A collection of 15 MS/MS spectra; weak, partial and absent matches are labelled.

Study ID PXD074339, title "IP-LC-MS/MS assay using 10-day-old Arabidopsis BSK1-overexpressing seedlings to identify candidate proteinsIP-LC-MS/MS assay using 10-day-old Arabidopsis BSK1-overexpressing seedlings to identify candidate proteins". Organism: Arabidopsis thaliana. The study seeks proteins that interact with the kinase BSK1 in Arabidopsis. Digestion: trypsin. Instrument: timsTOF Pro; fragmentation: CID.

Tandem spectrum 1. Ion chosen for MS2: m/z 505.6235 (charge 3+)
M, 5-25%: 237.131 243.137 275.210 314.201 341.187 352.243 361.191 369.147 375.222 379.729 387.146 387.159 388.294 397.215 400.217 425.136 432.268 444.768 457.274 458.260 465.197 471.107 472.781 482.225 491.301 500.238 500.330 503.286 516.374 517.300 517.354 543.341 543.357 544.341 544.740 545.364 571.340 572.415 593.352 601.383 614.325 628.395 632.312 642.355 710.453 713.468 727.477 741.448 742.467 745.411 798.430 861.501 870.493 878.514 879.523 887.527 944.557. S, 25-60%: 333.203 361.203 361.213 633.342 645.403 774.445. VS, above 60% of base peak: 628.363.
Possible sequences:
1. [+57.0215]-RFPIGLEEQIKK [speculative]
Ion assignments: internal LE 243.137 | y2 275.210 | y5-H2O++ 314.201 | a2 333.203 | b2 361.203 | y3 388.294 | b3 458.260 | y8++ 472.781 | internal LEEQ 500.238 | b4 571.340 | b5 628.363 | y5 645.403 | b6 741.448 | y6 774.445 | b7 870.493 | y7 887.527 | y8 944.557

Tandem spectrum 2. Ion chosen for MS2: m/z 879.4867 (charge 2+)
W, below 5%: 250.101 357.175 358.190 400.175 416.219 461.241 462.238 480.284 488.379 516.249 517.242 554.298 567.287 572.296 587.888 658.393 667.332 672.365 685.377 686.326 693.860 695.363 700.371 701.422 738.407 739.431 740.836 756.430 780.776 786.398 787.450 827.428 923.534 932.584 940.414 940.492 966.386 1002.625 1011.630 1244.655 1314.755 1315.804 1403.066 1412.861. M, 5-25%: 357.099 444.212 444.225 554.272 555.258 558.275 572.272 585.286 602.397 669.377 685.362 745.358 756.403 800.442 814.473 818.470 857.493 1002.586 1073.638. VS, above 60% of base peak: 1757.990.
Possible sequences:
1. [+57.0215]-ALDSQIAALSEDIVKK [fair]
Ion assignments: b3 357.175 | a4 416.219 | b4 444.212 | b5-H2O 554.272 | b5 572.272 | y5 602.397 | b6-H2O 667.332 | b6 685.362 | b7 756.403 | y7-H2O 800.442 | y7 818.470 | b8 827.428 | b9 940.492 | y9 1002.586 | y10 1073.638 | y12 1314.755 | prec 1757.990

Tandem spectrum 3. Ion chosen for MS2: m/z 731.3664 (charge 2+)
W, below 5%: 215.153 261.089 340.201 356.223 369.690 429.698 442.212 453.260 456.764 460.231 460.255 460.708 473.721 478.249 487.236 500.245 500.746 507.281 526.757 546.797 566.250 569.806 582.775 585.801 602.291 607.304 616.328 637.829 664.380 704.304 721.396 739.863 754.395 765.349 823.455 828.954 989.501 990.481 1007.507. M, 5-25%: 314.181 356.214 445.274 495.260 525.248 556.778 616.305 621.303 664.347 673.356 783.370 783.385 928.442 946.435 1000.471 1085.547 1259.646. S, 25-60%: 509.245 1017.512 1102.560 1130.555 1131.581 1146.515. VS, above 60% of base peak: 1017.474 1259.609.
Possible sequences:
1. GPIERDDYALELA [fair]
Ion assignments: internal LEL 356.223 | y4 445.274 | b8++ 473.721 | b9++ 509.245 | b10-H2O++ 556.778 | b11-H2O++ 621.303 | b7-H2O 765.349 | b7 783.370 | b8 946.435 | b9 1017.474 | a10 1102.560 | b10 1130.555 | b11 1259.609

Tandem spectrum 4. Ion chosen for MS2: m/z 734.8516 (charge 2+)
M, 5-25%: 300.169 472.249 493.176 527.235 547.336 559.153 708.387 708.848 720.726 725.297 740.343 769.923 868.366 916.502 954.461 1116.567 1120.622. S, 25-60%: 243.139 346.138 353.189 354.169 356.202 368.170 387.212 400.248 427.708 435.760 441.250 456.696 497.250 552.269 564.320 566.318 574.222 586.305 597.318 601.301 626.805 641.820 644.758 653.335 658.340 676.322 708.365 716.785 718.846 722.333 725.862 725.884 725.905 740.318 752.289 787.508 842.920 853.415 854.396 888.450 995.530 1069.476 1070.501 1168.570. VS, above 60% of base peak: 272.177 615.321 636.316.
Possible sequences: none found

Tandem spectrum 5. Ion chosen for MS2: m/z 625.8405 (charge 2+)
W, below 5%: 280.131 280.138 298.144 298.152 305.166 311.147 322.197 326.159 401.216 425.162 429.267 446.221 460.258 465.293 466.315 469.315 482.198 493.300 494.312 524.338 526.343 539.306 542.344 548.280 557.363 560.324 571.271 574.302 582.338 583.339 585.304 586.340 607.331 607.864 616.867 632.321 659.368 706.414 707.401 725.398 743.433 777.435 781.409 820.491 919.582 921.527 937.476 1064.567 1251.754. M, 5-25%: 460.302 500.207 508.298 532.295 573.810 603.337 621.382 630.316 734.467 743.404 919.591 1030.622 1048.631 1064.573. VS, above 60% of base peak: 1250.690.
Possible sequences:
1. SDEK[+57.0215]LLSVFR [tentative]
Ion assignments: y2-NH3 305.166 | y2 322.197 | y7++ 460.302 | b4-NH3 500.207 | y4 508.298 | y9++ 582.338 | y5 621.382 | b5 630.316 | b6-H2O 725.398 | y6 734.467 | b6 743.404 | y7 919.582 | y8-H2O 1030.622 | y8 1048.631 | prec 1250.690

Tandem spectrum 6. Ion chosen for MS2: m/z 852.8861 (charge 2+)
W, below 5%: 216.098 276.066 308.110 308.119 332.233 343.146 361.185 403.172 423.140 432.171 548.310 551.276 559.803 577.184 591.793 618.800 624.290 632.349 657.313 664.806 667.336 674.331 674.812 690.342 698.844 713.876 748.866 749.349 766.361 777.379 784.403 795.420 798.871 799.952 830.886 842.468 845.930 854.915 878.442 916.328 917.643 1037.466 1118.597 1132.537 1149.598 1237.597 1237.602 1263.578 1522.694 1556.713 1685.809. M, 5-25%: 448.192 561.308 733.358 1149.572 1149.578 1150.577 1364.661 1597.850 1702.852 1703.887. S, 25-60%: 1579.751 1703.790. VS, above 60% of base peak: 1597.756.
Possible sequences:
1. FC[+57.0215]DYTNDQTNLKGK isolated at M+1 [tentative]
Ion assignments: b2 308.110 | y3 332.233 | b3 423.140 | y10++ 559.803 | y12-NH3++ 690.342 | y12++ 698.844 | b7 916.328 | y10 1118.597 | y13 1556.713 | prec 1703.790

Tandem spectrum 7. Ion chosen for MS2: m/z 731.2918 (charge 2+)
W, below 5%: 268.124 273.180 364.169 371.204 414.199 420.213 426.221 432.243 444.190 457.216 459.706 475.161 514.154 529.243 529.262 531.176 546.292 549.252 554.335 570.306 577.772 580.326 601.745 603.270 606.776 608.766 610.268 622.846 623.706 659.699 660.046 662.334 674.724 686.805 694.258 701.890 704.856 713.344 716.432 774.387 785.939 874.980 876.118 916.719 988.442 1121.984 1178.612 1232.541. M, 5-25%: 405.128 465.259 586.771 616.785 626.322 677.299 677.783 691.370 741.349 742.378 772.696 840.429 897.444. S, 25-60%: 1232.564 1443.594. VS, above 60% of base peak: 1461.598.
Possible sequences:
1. C[+57.0215]FN[-17.0265]C[+57.0215]GVDGHWAR [tentative]
Ion assignments: b3 405.128 | y3 432.243 | y9++ 529.243 | y5 626.322 | y6 741.349 | y7 840.429 | y8 897.444 | prec 1461.598

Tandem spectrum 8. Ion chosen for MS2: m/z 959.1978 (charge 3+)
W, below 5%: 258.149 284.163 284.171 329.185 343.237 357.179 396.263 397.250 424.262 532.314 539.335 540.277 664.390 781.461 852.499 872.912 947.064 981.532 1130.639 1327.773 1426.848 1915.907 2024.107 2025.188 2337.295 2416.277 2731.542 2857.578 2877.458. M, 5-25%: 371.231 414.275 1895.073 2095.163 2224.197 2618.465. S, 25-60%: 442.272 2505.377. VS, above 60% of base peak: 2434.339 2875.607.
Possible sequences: no reliable match

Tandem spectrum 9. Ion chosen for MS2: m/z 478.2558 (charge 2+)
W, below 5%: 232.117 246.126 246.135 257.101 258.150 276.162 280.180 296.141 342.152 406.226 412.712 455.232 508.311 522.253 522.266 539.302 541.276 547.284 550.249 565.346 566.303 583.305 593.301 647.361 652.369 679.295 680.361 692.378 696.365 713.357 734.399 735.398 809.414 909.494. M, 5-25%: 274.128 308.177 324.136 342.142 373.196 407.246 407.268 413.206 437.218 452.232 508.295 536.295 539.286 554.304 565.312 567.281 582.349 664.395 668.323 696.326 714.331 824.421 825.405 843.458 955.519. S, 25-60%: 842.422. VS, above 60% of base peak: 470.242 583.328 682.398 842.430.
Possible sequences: not identified

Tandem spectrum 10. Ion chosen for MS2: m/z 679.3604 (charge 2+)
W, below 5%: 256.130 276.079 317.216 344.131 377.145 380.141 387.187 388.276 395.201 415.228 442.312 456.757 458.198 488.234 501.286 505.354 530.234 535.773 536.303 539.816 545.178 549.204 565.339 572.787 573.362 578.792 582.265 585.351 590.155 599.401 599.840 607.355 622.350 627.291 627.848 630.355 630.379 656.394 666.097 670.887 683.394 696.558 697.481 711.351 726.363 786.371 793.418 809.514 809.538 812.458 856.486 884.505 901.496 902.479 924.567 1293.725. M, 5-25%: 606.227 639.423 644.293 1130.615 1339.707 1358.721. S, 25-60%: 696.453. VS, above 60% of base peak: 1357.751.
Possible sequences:
1. SSVC[+57.0215]DIPPK[+57.0215]GLK [speculative]
Ion assignments: b3-H2O 256.130 | y3 317.216 | b5 549.204 | y5 599.401 | y6 696.453 | y7 809.514 | y8 924.567

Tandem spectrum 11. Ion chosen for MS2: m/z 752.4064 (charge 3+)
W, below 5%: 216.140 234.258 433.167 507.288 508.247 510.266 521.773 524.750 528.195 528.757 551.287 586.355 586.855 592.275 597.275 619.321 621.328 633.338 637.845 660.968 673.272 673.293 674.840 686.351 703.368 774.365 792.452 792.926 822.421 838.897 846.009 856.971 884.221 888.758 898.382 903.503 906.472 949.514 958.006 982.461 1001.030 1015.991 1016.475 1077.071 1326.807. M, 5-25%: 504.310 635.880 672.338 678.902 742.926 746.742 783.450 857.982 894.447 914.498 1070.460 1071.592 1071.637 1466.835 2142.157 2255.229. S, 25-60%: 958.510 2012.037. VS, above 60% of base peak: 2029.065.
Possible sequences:
1. IINSDEVQSVVNPIKDGSK[+57.0215]R [speculative]
2. IINSDEVQSVVNPIKD[+57.0215]GSKR [speculative]
Ion assignments for the leading candidate: y5 619.321 | b6 672.338 | y12++ 678.902 | y13++ 742.926 | prec-NH3+++ 746.742 | y14-H2O++ 783.450 | y14++ 792.452 | y15++ 856.971 | y16++ 914.498 | y17++ 958.006 | y9 1071.592 | y13-H2O 1466.835 | y18-NH3 2012.037 | y18 2029.065 | y19 2142.157 | prec 2255.229

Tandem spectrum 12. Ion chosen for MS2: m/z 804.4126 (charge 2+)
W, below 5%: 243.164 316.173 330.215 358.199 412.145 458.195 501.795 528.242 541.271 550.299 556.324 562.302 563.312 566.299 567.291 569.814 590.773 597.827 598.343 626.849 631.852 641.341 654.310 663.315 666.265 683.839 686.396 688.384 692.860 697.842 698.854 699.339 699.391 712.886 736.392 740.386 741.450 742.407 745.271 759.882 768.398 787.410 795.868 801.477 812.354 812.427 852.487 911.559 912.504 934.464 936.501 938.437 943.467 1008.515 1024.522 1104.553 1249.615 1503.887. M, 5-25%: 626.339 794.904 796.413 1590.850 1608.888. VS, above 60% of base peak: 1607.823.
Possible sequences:
1. GALDGGLDIPHSDK[+57.0215]R [speculative]
2. GALDGGLDIPHSD[+57.0215]KR [speculative]
Ion assignments for the leading candidate: y4 562.302 | b7-H2O 566.299 | b12++ 567.291 | y10++ 597.827 | y11++ 626.339 | y12++ 683.839 | b8 699.339 | y13++ 740.386 | y6 796.413 | b9 812.427 | y8 1024.522 | prec 1607.823

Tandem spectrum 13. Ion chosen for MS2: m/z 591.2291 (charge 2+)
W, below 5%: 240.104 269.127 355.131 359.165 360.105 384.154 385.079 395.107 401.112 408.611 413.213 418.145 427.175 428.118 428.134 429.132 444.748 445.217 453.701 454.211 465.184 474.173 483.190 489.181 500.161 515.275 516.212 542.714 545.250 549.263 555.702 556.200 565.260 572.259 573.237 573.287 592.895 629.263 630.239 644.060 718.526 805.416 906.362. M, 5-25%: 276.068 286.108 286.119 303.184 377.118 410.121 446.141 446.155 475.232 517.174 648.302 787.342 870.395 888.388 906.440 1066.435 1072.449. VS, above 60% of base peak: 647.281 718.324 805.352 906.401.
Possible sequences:
1. DC[+57.0215]TSAGN[+0.9840]GDQR [firm]
Calculated mass: 1180.4415 Da; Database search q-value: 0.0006
Ion assignments: b2 276.068 | y2 303.184 | b3 377.118 | b4-H2O 446.141 | y9++ 453.701 | y4 475.232 | b5-H2O 517.174 | y5-NH3 573.237 | y6 647.281 | y7 718.324 | y8-H2O 787.342 | y8 805.352 | y9-H2O 888.388 | y9 906.401 | y10 1066.435

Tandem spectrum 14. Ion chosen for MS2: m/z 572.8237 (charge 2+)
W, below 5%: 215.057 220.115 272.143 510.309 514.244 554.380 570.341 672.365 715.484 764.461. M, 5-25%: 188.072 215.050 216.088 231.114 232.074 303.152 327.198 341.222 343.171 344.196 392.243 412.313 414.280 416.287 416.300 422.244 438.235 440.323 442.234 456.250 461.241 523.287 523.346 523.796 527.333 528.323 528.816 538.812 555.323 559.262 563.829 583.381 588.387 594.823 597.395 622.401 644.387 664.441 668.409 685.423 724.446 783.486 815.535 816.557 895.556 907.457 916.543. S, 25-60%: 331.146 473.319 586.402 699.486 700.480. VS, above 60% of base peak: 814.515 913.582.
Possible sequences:
1. AC[+57.0215]VDLLGGLVK [firm]
Calculated mass: 1143.6322 Da; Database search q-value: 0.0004
Ion assignments: b2 232.074 | a3 303.152 | b3 331.146 | internal LLGG 341.222 | y4 416.287 | y5 473.319 | b5 559.262 | prec-H2O++ 563.829 | y6 586.402 | y7 699.486 | y8 814.515 | y9 913.582

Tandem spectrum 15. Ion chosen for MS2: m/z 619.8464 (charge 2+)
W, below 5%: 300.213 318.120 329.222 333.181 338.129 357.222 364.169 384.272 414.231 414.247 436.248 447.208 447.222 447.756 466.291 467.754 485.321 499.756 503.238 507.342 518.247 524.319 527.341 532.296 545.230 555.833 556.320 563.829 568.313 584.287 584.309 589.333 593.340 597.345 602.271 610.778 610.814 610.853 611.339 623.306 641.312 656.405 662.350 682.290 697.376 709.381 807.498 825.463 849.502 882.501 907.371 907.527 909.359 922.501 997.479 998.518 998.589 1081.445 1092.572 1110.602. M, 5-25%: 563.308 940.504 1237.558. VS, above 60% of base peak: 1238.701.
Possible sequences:
1. IK[+57.0215]DKIHGGEGK [tentative]
Ion assignments: y3 333.181 | b3 414.231 | y5 447.222 | b4-H2O 524.319 | y10++ 563.308 | y6 584.287 | prec-H2O++ 610.853 | prec-NH3++ 611.339 | y7 697.376 | y8 825.463 | b7 849.502 | y9 940.504 | b10 1092.572 | prec 1238.701